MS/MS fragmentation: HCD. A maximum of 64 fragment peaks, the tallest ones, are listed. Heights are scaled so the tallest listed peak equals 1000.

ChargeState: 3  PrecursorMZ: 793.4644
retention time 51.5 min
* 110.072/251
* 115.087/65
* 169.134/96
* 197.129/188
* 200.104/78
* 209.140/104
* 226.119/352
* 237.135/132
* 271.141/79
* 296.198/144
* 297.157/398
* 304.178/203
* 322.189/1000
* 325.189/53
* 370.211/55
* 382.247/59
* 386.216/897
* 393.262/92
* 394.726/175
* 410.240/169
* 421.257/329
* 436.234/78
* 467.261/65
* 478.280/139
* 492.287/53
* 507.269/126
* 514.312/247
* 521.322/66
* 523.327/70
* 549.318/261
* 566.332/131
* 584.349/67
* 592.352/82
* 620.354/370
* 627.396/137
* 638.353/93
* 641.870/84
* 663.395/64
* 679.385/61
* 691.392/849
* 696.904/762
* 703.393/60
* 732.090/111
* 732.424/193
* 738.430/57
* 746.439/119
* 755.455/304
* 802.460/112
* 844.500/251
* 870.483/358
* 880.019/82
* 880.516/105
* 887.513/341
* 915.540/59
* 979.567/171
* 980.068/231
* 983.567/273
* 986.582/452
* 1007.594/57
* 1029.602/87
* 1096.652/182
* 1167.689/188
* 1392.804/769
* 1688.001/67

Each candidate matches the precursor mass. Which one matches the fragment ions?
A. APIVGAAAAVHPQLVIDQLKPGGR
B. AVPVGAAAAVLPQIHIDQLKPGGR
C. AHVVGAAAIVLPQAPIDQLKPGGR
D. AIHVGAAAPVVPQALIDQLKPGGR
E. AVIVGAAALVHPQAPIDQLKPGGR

Best fit: D
b and y ions that find a matching peak: 7 for A, 8 for B, 8 for C, 28 for D and 7 for E.

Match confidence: 0.99
Marked peaks:
322.189 b3
386.216 y4
691.392 b8
1392.804 y13
696.904 y13^2
986.582 b11
297.157 int PQA
620.354 b7
870.483 y8
226.119 int PQ
887.513 b10
421.257 b4
755.455 y7
983.567 y9
549.318 b6
844.500 y16^2
110.072 H immonium
514.312 y5
980.068 y20^2+i
304.178 b3-H2O
732.424 y22^3+i
1167.689 y11
197.129 int PV
1096.652 y10
394.726 b9^2
979.567 y20^2
410.240 int PQAL
296.198 int PVV
478.280 b5
627.396 y6
237.135 int HV
746.439 y14^2
732.090 y22^3
880.516 y17^2+i
209.140 int HV-CO
169.134 int PV-CO
638.353 int PQALID
393.262 a4
641.870 b14^2
592.352 int PVVPQA
880.019 y17^2
271.141 int GAAA
200.104 int QA
523.327 int PQALI
1688.001 y16
584.349 y11^2
521.322 a6
663.395 a8
915.540 y18^2
738.430 y7-NH3
492.287 y9^2
325.189 int VPQ